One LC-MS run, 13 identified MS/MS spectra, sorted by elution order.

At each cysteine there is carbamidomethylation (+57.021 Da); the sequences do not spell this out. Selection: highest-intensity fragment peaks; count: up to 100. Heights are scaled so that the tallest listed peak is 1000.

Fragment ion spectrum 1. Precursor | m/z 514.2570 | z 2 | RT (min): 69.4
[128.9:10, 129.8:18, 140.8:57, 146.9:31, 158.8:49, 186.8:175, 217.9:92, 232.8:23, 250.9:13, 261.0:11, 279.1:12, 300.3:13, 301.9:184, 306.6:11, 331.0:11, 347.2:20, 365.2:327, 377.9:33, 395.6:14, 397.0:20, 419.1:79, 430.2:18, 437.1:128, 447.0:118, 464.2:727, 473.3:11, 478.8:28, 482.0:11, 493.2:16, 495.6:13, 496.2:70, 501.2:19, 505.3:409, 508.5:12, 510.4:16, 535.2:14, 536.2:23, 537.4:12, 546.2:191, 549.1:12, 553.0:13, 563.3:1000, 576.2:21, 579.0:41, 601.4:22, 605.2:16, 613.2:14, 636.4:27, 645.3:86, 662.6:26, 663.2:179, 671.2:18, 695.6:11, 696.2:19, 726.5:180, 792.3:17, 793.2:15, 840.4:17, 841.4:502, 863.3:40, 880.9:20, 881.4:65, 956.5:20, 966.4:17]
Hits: {"ADDYVVFAK": "confident"}
Protein's organism: Desulfobacula toluolica
Fragment ions: 146.9 -> y1 | 186.8 -> b2 | 217.9 -> y2 | 232.8 -> y4++ | 301.9 -> b3 | 365.2 -> y3 | 437.1 -> a4 | 447.0 -> b4-H2O | 464.2 -> y4 | 478.8 -> y8++ | 505.3 -> precursor-H2O++ | 536.2 -> a5 | 546.2 -> b5-H2O | 563.3 -> y5 | 645.3 -> b6-H2O | 663.2 -> b6 | 726.5 -> y6 | 841.4 -> y7 | 863.3 -> b8-H2O | 881.4 -> b8 | 956.5 -> y8

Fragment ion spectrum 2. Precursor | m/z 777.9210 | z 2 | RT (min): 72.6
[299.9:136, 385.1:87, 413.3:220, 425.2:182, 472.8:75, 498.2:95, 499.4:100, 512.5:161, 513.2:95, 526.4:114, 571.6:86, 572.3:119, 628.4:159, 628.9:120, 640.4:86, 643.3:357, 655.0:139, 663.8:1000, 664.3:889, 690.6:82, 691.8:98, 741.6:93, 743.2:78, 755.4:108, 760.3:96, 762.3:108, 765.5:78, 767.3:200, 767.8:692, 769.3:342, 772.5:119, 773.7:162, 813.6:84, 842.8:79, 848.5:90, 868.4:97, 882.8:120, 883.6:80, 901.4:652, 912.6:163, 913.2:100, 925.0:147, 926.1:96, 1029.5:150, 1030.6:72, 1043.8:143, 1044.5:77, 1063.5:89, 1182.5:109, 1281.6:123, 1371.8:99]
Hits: {"IDAIIKEEMSHIR": "confident"}
Protein's organism: Desulfobacula toluolica
Fragment ions: 299.9 -> b3 | 385.1 -> a4 | 413.3 -> b4 | 425.2 -> y3 | 498.2 -> a5 | 512.5 -> y4 | 526.4 -> b5 | 628.4 -> y10++ | 643.3 -> y5 | 663.8 -> y11++ | 755.4 -> y6-NH3 or a7 | 765.5 -> b7-H2O | 769.3 -> precursor-H2O++ | 772.5 -> y6 | 901.4 -> y7 | 912.6 -> b8 | 1029.5 -> y8 | 1030.6 -> y8 isotope

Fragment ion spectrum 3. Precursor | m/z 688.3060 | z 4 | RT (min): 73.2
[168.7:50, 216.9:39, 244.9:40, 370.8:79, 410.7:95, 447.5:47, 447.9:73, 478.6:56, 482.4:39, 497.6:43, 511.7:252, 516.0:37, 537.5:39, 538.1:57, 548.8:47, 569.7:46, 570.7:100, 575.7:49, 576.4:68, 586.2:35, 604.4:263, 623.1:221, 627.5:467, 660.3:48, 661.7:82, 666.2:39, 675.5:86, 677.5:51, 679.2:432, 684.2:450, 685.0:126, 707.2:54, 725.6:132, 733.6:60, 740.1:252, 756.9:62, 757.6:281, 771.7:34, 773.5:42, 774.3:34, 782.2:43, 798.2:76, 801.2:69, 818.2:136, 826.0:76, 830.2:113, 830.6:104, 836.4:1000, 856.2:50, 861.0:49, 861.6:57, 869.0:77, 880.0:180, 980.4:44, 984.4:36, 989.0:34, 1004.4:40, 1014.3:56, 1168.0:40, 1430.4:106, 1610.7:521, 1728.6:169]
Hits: {"LMSTTHINEICEIADKHCDGHLR": "confident"}
Protein's organism: Desulfobacula toluolica
Fragment ions: 244.9 -> b2 | 447.9 -> y7++ | 482.4 -> y4 | 511.7 -> y8++ | 570.7 -> b10++ | 661.7 -> y11++ | 725.6 -> y12++ | 740.1 -> y6-NH3 or y18+++ | 771.7 -> b13++ | 773.5 -> y19+++ | 830.2 -> y21-H2O+++ | 836.4 -> y21+++ | 880.0 -> y22+++ | 1004.4 -> y8-H2O | 1610.7 -> y13 | 1728.6 -> b15

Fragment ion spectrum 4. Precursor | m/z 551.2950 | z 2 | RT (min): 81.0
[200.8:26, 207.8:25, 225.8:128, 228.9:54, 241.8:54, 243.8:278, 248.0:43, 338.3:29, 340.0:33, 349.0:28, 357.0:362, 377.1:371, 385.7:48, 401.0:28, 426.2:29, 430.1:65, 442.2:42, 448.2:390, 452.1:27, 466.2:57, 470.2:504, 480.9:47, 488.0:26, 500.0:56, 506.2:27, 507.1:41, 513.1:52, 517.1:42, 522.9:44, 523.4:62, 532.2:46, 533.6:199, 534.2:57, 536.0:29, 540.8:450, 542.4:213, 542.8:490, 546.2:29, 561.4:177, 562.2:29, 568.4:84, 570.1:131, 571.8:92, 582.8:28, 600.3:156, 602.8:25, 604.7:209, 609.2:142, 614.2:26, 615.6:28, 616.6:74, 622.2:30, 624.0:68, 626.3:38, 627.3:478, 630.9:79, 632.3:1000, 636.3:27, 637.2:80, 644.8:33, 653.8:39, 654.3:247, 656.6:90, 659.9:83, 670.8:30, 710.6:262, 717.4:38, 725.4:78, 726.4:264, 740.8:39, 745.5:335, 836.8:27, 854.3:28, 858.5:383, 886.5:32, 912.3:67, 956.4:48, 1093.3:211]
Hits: {"DQLIAIAETK": "confident"}
Protein's organism: Desulfobacula toluolica
Fragment ions: 225.8 -> b2-H2O | 243.8 -> b2 | 248.0 -> y2 | 340.0 -> b3-NH3 | 357.0 -> b3 | 377.1 -> y3 | 442.2 -> a4 | 448.2 -> y4 | 452.1 -> b4-H2O | 470.2 -> b4 | 523.4 -> b5-H2O | 542.4 -> precursor-H2O++ | 561.4 -> y5 | 632.3 -> y6 | 636.3 -> b6-H2O | 654.3 -> b6 | 725.4 -> b7 | 745.5 -> y7 | 854.3 -> b8 | 858.5 -> y8

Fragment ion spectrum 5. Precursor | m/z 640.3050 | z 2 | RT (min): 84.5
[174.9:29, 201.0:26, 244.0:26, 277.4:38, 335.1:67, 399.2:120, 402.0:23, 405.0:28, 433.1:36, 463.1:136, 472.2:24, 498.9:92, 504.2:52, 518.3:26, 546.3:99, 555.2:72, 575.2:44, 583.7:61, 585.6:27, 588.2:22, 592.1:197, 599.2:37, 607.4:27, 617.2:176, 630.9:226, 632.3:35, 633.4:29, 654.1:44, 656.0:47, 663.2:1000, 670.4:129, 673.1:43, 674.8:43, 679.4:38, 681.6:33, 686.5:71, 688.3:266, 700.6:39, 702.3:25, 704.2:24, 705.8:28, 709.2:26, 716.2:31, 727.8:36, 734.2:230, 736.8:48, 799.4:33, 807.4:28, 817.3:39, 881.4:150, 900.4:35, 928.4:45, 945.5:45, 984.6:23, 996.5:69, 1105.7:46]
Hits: {"LGIDFAAEQCR": "confident"}
Protein's organism: Desulfobacula toluolica
Fragment ions: 335.1 -> y2 | 399.2 -> b4 | 463.1 -> y3 | 498.9 -> y8++ | 546.3 -> b5 | 592.1 -> y4 | 599.2 -> b6-H2O | 617.2 -> b6 | 630.9 -> precursor-H2O++ | 663.2 -> y5 | 670.4 -> b7-H2O | 688.3 -> b7 | 716.2 -> y6-H2O | 734.2 -> y6 | 799.4 -> b8-H2O | 817.3 -> b8 | 881.4 -> y7 | 928.4 -> b9-NH3 | 945.5 -> b9 | 996.5 -> y8

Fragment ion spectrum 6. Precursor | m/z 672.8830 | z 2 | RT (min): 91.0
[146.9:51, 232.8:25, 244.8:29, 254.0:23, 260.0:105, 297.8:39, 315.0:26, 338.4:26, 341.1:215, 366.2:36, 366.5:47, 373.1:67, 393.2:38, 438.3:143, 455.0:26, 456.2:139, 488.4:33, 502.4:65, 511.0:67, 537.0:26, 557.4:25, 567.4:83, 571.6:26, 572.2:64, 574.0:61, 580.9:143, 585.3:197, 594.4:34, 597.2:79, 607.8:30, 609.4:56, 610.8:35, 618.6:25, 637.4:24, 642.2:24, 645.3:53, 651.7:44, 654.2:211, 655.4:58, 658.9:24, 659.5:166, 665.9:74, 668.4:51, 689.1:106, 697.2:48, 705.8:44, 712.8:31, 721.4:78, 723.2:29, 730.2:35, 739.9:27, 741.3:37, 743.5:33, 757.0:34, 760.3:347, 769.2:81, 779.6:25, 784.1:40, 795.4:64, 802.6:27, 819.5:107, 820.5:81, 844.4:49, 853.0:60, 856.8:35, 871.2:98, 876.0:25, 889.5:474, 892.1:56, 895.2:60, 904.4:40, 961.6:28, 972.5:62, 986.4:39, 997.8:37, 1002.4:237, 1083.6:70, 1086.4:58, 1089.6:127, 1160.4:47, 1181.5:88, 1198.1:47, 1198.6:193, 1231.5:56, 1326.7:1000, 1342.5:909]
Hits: {"ALASLESGNELLK": "confident"}
Protein's organism: Desulfobacula toluolica
Fragment ions: 146.9 -> y1 | 260.0 -> y2 | 373.1 -> y3 | 438.3 -> b5-H2O | 456.2 -> b5 | 502.4 -> y4 | 567.4 -> b6-H2O | 580.9 -> y11++ | 585.3 -> b6 | 654.2 -> b7-H2O | 760.3 -> y7 | 889.5 -> y8 | 972.5 -> b10 | 1002.4 -> y9 | 1089.6 -> y10 | 1160.4 -> y11 | 1181.5 -> b12-NH3 | 1198.6 -> b12

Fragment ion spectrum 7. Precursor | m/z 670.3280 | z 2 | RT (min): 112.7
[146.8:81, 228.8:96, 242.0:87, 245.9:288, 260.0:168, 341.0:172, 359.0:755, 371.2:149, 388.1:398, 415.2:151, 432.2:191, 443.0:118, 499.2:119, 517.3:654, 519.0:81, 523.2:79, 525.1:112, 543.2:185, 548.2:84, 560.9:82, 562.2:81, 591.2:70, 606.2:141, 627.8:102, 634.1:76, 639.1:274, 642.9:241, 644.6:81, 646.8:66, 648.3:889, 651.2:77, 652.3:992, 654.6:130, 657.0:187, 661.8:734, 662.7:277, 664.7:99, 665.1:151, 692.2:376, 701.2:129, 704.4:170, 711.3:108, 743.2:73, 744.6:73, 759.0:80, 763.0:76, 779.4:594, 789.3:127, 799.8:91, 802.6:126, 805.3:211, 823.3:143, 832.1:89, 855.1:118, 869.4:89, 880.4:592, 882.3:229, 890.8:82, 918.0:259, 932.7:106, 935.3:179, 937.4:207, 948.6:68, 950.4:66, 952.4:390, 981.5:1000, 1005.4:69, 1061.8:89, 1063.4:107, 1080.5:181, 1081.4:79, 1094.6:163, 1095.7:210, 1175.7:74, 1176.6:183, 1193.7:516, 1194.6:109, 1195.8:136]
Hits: {"MNITTMMEQIK": "confident"}
Protein's organism: Desulfobacula toluolica
Fragment ions: 146.8 -> y1 | 245.9 -> b2 | 260.0 -> y2 | 341.0 -> b3-H2O | 359.0 -> b3 | 371.2 -> y3-NH3 | 388.1 -> y3 | 432.2 -> a4 | 499.2 -> y4-H2O | 517.3 -> y4 | 543.2 -> b5-H2O | 648.3 -> y5 | 661.8 -> precursor-H2O++ | 692.2 -> b6 | 779.4 -> y6 | 805.3 -> b7-H2O | 823.3 -> b7 | 880.4 -> y7 | 935.3 -> b8-NH3 | 952.4 -> b8 | 981.5 -> y8 | 1063.4 -> b9-NH3 | 1080.5 -> b9 | 1081.4 -> b9 isotope | 1094.6 -> y9 | 1175.7 -> b10-H2O | 1176.6 -> b10-NH3 | 1193.7 -> b10 | 1194.6 -> b10 isotope

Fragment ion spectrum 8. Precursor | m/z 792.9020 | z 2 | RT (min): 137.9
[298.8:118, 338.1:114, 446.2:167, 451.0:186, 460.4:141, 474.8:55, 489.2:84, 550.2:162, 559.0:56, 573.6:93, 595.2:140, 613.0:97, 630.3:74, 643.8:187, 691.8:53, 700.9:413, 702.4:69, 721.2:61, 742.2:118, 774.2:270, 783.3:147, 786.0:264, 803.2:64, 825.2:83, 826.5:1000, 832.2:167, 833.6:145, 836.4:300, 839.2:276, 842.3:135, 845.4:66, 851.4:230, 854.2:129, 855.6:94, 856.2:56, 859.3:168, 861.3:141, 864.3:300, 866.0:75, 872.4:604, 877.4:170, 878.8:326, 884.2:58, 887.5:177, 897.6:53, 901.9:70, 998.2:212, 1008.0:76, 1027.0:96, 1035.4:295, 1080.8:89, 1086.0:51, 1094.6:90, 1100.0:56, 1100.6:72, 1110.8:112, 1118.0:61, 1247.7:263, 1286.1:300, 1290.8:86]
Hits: {"AINPYAEIYVLYR": "confident"}
Protein's organism: Desulfobacula toluolica
Fragment ions: 338.1 -> y2 | 451.0 -> y3 | 550.2 -> y4 | 595.2 -> y9++ | 630.3 -> b6 | 643.8 -> y10++ | 691.8 -> y11-H2O++ | 700.9 -> y11++ | 742.2 -> b7-NH3 | 826.5 -> y6 | 854.2 -> b8-H2O | 872.4 -> b8 | 1035.4 -> b9 | 1247.7 -> b11

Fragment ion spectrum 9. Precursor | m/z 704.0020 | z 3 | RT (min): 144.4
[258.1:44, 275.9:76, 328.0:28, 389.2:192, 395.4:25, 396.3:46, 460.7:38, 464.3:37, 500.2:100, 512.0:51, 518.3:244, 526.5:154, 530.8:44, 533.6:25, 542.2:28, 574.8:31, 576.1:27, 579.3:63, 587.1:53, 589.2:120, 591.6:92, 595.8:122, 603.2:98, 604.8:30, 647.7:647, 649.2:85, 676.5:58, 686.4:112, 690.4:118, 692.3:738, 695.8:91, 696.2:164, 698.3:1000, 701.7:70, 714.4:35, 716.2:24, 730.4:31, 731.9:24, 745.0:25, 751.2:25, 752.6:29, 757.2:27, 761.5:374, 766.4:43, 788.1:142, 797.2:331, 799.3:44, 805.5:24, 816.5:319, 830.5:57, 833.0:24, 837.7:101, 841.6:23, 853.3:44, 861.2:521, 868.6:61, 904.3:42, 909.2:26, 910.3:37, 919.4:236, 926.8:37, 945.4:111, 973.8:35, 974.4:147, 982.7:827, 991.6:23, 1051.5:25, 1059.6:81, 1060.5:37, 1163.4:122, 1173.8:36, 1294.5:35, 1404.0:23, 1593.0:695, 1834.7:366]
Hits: {"HNVLDIPMMNELNAELEK": "confident"}
Protein's organism: Desulfobacula toluolica
Fragment ions: 258.1 -> y2-H2O | 389.2 -> y3 | 395.4 -> b7++ | 460.7 -> b8++ | 464.3 -> b4 | 500.2 -> y4-H2O | 518.3 -> y4 | 526.5 -> b9++ | 579.3 -> b5 | 589.2 -> y5 | 595.8 -> y10++ | 647.7 -> b11++ | 686.4 -> y6-NH3 | 692.3 -> b6 | 698.3 -> precursor-H2O+++ | 761.5 -> b13++ | 766.4 -> y13++ | 788.1 -> b14-H2O++ or b14-NH3++ | 797.2 -> b14++ | 799.3 -> y7-NH3 | 816.5 -> y7 | 861.2 -> b15++ | 945.4 -> y8 | 982.7 -> b17++ | 1051.5 -> b9 | 1059.6 -> y9 | 1060.5 -> y9 isotope | 1294.5 -> b11 | 1834.7 -> b16

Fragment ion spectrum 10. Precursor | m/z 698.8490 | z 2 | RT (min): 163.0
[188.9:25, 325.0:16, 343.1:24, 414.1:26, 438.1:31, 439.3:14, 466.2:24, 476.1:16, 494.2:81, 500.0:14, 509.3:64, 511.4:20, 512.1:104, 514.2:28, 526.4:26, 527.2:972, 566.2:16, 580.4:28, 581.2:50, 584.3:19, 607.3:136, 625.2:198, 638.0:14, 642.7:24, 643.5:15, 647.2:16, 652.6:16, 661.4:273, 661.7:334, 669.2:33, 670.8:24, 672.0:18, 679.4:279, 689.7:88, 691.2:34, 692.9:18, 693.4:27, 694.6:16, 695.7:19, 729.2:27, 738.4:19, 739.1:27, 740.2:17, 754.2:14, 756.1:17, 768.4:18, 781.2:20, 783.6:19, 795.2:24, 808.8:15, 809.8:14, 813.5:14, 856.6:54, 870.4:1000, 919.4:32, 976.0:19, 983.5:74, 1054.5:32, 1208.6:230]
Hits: {"GVADAIGIGPDEILG": "probable"}
Protein's organism: Desulfobacula toluolica
Fragment ions: 343.1 -> b4 | 414.1 -> b5 | 509.3 -> b6-H2O | 527.2 -> b6 | 625.2 -> y6-H2O | 679.4 -> b8-H2O | 689.7 -> precursor-H2O++ | 870.4 -> y9 | 983.5 -> y10 | 1054.5 -> y11 | 1208.6 -> b13

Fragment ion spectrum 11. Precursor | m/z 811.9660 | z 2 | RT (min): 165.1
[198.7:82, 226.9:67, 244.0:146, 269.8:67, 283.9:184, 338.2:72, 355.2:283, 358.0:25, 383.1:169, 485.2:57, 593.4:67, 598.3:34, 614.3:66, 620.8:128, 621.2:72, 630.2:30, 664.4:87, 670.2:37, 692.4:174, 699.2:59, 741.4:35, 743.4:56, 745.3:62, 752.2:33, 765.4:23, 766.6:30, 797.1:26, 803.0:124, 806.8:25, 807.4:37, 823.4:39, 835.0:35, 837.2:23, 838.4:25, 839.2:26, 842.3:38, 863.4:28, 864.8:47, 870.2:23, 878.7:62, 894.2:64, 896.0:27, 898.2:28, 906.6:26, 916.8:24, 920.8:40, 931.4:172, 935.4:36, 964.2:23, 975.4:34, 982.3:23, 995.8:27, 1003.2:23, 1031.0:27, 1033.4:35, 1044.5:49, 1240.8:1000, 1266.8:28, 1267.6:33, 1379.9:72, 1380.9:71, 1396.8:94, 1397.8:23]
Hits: {"ILGVPVIWMEQIPK": "confident"}
Protein's organism: Desulfobacula toluolica
Fragment ions: 244.0 -> y2 | 283.9 -> b3 | 355.2 -> a4 | 383.1 -> b4 | 485.2 -> y4 | 614.3 -> y5 | 620.8 -> y10++ | 664.4 -> a7 | 692.4 -> b7 | 745.3 -> y6 | 803.0 -> precursor-H2O++ | 878.7 -> b8 | 931.4 -> y7 | 1044.5 -> y8 | 1240.8 -> y10 | 1396.8 -> y12 | 1397.8 -> y12 isotope

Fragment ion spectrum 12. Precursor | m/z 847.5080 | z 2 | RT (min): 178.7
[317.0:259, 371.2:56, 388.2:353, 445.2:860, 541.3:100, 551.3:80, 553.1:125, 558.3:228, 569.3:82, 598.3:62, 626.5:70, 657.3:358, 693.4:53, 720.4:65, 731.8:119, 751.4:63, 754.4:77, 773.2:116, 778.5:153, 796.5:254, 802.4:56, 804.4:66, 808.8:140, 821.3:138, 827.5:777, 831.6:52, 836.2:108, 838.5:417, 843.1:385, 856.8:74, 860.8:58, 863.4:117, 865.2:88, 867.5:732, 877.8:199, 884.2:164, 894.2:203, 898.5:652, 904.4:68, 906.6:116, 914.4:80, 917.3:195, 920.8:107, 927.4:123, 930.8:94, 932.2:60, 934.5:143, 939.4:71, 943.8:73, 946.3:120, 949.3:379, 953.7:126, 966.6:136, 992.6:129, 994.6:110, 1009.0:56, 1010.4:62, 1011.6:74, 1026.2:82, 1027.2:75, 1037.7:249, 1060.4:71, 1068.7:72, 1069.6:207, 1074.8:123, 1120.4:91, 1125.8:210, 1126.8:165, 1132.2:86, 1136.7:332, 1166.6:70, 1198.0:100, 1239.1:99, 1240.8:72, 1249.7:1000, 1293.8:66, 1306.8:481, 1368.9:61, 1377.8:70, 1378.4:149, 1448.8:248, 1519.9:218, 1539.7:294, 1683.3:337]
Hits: {"VGGLEIGGLAGLVLGAAAR": "confident"}
Protein's organism: Desulfobacula toluolica
Fragment ions: 371.2 -> y4-NH3 | 388.2 -> y4 | 445.2 -> y5 | 541.3 -> a6 or y6-NH3 | 551.3 -> b6-H2O | 558.3 -> y6 | 569.3 -> b6 | 598.3 -> a7 | 626.5 -> b7 | 657.3 -> y7 | 778.5 -> b9-H2O | 796.5 -> b9 | 827.5 -> y9 | 838.5 -> precursor-H2O++ | 867.5 -> b10 | 898.5 -> y10 | 906.6 -> b11-H2O | 994.6 -> y11-NH3 | 1011.6 -> y11 | 1037.7 -> b12 | 1068.7 -> y12 | 1125.8 -> y13 | 1126.8 -> y13 isotope | 1136.7 -> b13 | 1249.7 -> b14 | 1306.8 -> b15 | 1377.8 -> b16 | 1448.8 -> b17 | 1519.9 -> b18 or y17-H2O

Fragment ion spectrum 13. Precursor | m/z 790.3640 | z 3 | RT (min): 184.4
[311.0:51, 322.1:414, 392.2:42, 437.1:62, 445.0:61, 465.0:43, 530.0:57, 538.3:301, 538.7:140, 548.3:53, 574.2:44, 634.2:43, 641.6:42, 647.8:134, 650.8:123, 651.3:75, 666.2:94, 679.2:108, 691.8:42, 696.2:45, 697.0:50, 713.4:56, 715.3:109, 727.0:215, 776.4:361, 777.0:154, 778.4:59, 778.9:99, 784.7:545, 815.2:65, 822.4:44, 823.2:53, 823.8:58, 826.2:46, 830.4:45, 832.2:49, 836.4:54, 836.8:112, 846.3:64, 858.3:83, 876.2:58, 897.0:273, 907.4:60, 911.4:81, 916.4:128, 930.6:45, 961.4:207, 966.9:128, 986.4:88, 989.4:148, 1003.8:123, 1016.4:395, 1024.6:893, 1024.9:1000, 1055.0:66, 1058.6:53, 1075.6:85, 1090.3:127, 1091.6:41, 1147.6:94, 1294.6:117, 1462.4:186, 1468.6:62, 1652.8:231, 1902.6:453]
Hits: {"FLALICENDAFPALDMVGMNK": "confident"}
Protein's organism: Desulfobacula toluolica
Fragment ions: 392.2 -> y3 | 538.3 -> y10++ | 548.3 -> y5 | 574.2 -> b10++ | 679.2 -> y6 | 784.7 -> precursor-H2O+++ | 826.2 -> y15++ | 836.8 -> b15-H2O++ | 907.4 -> y8 | 911.4 -> b16++ | 989.4 -> b18++ | 1075.6 -> y10 | 1147.6 -> b10 | 1294.6 -> b11 | 1462.4 -> b13

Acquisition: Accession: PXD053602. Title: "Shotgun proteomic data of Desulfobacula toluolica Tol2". The sample was obtained from Desulfobacula toluolica Tol2. The study compares proteomes of the sulfate-reducing bacterium Desulfobacula toluolica Tol2 grown on different organic substrates, as part of a comparative proteogenomic analysis of six Desulfobacteraceae members. Soluble proteins were analysed by gel-free shotgun proteomics for each substrate condition. Cell pellets lysed in urea/thiourea buffer, reduced, alkylated, trypsin digested in solution; 1 µg peptides separated by nanoLC (25 cm C18, 240-min gradient) and analysed on an amaZon speed ETD ion trap, positive mode, top-20 MS/MS. Sample conditions: strain: Tol2; material: cells. Protease for the digest: trypsin. Instrument = Bruker Daltonics amaZon series. Fragment tolerance: 0.5 m/z.